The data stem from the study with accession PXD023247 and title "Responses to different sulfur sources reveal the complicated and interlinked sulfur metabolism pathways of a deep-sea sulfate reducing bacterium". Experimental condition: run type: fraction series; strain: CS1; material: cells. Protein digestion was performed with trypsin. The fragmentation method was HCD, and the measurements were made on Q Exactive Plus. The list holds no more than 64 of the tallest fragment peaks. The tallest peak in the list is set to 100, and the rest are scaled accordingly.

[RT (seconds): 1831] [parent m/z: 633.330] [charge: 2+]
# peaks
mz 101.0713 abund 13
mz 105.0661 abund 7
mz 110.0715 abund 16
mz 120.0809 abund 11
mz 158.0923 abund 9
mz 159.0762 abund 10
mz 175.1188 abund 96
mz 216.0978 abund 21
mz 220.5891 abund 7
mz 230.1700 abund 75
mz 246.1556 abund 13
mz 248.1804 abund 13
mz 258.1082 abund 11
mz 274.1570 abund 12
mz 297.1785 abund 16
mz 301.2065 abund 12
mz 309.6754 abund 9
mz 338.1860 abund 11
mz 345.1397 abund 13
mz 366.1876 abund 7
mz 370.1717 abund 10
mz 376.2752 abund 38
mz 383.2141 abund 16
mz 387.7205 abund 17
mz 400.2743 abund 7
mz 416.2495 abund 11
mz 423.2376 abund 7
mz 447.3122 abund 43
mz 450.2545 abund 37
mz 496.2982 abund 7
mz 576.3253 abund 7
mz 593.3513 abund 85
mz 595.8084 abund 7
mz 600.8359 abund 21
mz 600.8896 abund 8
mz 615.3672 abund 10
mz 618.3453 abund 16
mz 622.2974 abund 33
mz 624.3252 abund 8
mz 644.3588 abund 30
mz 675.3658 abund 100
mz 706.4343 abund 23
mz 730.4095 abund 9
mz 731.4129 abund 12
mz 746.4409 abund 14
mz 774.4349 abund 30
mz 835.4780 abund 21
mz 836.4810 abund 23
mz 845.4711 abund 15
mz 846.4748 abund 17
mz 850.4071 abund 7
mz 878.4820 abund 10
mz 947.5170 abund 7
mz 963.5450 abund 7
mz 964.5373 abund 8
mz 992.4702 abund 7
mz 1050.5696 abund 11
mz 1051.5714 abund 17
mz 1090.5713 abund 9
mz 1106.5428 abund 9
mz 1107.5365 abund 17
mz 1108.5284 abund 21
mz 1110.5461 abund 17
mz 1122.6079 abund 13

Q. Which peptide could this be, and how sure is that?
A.
1. (+229.16)-WLDSC(+57.02)TVR - high, 98%

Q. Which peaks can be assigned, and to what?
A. 175.1188 [y1], 622.2974 [y5], 850.4071 [y7], 416.2495 [b1], 644.3588 [b3], 992.4702 [b6], 158.0923 [y1-NH3], 624.3252 [parent-H2O²⁺], 230.1700 [intact tag]